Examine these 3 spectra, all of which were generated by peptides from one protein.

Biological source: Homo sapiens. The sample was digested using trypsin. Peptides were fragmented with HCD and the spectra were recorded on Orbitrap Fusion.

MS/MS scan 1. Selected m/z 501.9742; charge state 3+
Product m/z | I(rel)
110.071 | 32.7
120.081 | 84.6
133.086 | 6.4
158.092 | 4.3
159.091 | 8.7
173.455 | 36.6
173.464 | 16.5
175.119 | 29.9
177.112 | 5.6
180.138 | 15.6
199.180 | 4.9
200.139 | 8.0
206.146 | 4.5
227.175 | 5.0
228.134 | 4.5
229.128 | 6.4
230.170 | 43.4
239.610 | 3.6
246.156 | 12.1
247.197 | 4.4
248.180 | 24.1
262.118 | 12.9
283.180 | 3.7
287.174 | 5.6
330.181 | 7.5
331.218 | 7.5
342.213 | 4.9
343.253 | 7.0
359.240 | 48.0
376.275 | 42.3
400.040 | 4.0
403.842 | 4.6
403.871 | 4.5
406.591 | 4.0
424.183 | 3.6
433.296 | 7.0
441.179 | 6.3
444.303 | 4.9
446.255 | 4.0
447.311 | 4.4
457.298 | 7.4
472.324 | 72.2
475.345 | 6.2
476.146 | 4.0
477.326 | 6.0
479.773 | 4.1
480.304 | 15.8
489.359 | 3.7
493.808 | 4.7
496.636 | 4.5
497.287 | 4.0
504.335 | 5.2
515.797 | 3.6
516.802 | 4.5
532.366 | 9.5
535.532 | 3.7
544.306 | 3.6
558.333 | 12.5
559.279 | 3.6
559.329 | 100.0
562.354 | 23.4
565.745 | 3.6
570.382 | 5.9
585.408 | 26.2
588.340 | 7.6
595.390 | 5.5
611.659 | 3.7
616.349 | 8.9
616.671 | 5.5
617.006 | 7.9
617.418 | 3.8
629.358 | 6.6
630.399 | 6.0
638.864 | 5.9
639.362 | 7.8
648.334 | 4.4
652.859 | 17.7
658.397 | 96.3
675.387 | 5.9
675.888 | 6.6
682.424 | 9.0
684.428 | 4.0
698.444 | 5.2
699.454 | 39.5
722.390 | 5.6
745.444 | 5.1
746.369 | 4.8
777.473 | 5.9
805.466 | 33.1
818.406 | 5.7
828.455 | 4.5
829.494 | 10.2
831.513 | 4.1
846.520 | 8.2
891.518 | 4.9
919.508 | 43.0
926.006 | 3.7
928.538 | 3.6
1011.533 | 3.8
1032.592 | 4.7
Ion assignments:
* 175.119 = y1 +R
* 246.156 = y2 +A
* 359.240 = y3 +L
* 472.324 = y4 +I
* 585.408 = y5 +I
* 699.454 = y6 +N
* 846.520 = y7 +F
* 331.218 = b1 +[+229.1629]-T
* 444.303 = b2 +L
* 559.329 = b3 +D
* 658.397 = b4 +V
* 805.466 = b5 +F
* 919.508 = b6 +N
* 1032.592 = b7 +I
* 158.092 = y1-NH3
* 229.128 = y2-NH3
* 342.213 = y3-NH3
* 682.424 = y6-NH3
* 829.494 = y7-NH3
* 630.399 = a4
* 777.473 = a5
* 891.518 = a6
* 199.180 = int. II-CO
* 200.139 = int. NI-CO
* 227.175 = int. II
* 228.134 = int. NI
* 262.118 = int. FN
* 120.081 = imm(F)
* 230.170 = intact tag
Sequences that fit:
* [+229.1629]-TLDVFNIILAR (near certain, 99%)

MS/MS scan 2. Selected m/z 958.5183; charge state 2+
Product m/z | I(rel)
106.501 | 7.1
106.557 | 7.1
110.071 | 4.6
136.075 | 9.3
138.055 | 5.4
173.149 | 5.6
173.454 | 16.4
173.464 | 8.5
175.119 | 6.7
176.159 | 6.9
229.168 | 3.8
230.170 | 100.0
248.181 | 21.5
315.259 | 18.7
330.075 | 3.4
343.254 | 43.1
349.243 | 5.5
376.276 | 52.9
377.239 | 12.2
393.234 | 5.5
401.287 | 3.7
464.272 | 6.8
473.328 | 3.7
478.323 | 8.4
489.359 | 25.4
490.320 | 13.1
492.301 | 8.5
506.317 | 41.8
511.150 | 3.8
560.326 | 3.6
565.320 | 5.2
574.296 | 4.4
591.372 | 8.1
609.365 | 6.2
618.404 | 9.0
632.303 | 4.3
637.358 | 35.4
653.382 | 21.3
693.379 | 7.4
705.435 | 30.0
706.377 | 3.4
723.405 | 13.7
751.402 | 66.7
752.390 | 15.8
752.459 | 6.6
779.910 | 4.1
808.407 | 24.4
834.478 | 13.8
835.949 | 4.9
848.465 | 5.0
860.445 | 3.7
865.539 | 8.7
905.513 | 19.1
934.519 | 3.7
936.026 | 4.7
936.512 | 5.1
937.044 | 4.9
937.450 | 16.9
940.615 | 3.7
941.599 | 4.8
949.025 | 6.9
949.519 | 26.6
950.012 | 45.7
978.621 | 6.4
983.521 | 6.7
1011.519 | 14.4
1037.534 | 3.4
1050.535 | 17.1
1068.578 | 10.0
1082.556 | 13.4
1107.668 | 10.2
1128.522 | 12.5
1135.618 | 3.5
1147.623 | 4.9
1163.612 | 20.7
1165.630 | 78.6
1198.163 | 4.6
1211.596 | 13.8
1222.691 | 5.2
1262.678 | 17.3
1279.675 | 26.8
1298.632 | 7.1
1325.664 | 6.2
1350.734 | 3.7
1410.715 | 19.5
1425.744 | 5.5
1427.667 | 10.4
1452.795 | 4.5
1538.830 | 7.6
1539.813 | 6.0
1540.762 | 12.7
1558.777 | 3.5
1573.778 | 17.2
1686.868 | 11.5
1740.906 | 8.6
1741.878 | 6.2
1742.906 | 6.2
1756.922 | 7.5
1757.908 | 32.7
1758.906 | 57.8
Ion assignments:
* 376.276 = y1 +K[+229.1629]
* 489.359 = y2 +L
* 618.404 = y3 +E
* 705.435 = y4 +S
* 834.478 = y5 +E
* 905.513 = y6 +A
* 1068.578 = y7 +Y
* 1165.630 = y8 +P
* 1279.675 = y9 +N
* 1410.715 = y10 +M
* 1573.778 = y11 +Y
* 343.254 = b1 +[+229.1629]-L
* 506.317 = b2 +Y
* 637.358 = b3 +M
* 751.402 = b4 +N
* 1011.519 = b6 +PY
* 1082.556 = b7 +A
* 1211.596 = b8 +E
* 1298.632 = b9 +S
* 1427.667 = b10 +E
* 1540.762 = b11 +L
* 1147.623 = y8-H2O
* 315.259 = a1
* 478.323 = a2
* 609.365 = a3
* 723.405 = a4
* 983.521 = a6
* 949.519 = precursor-H2O++
* 950.012 = precursor-NH3++
* 136.075 = imm(Y)
* 230.170 = intact tag
Sequences that fit:
* [+229.1629]-LYMNPYAESELK[+229.1629] (near certain, 99%)

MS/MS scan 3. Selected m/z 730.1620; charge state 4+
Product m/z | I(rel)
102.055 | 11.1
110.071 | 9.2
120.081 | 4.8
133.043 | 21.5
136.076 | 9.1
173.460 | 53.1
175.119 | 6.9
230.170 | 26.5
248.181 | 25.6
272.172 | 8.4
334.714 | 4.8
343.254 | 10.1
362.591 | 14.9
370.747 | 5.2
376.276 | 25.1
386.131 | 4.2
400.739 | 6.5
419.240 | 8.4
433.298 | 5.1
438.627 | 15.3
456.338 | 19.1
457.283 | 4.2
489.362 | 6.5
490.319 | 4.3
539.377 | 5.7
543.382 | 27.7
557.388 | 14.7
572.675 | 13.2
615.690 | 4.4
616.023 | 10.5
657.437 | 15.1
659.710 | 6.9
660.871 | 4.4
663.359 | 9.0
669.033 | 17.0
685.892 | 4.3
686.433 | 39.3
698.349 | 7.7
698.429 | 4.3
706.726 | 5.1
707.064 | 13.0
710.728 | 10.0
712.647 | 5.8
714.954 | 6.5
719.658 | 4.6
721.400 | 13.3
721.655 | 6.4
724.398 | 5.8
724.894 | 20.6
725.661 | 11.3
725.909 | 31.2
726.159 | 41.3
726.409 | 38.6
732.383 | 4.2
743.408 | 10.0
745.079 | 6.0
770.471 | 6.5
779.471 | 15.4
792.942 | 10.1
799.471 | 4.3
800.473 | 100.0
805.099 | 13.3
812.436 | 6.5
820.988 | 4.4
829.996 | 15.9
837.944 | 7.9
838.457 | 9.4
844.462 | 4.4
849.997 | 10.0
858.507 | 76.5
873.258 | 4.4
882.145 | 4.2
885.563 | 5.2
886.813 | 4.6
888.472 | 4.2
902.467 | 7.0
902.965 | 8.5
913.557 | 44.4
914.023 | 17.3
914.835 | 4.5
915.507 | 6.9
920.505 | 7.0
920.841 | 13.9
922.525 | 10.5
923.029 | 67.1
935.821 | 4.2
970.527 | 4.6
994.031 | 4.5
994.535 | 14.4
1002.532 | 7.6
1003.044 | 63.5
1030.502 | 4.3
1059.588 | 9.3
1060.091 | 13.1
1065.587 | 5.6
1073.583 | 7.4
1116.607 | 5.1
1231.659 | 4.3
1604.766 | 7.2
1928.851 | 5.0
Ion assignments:
* 175.119 = y1 +R
* 272.172 = y2 +P
* 543.382 = y5++ +K[+229.1629]VK[+229.1629]
* 362.591 = y5+++
* 657.437 = y7++ +LD
* 438.627 = y7+++
* 714.954 = y8++ +D
* 779.471 = y9++ +E
* 829.996 = y10++ +T
* 858.507 = y11++ +G
* 572.675 = y11+++
* 923.029 = y12++ +E
* 615.690 = y12+++
* 1003.044 = y13++ +C[+57.0215]
* 669.033 = y13+++
* 1059.588 = y14++ +L
* 706.726 = y14+++
* 1116.607 = y15++ +N
* 1231.659 = y17++ +TE
* 343.254 = b1 +[+229.1629]-I
* 456.338 = b2 +L
* 557.388 = b3 +T
* 686.433 = b4 +E
* 800.473 = b5 +N
* 913.557 = b6 +L
* 1073.583 = b7 +C[+57.0215]
* 1604.766 = b12
* 770.471 = y9-H2O++
* 820.988 = y10-H2O++
* 849.997 = y11-NH3++
* 914.023 = y12-H2O++
* 994.031 = y13-H2O++
* 994.535 = y13-NH3++
* 539.377 = b3-H2O
* 885.563 = a6
* 725.661 = precursor-H2O++++
* 725.909 = precursor-NH3++++
* 102.055 = imm(E)
* 133.043 = imm(C(cam))
* 230.170 = intact tag
* 726.159 = precursor-NH3++++ iso1
* 726.409 = precursor-NH3++++ iso2
* 1060.091 = y14++ iso1
Sequences that fit:
* [+229.1629]-ILTENLC[+57.0215]EGTEDLDK[+229.1629]VK[+229.1629]PR (near certain, 99%)

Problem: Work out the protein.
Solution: Intermembrane lipid transfer protein VPS13C (VPS13C, Q709C8).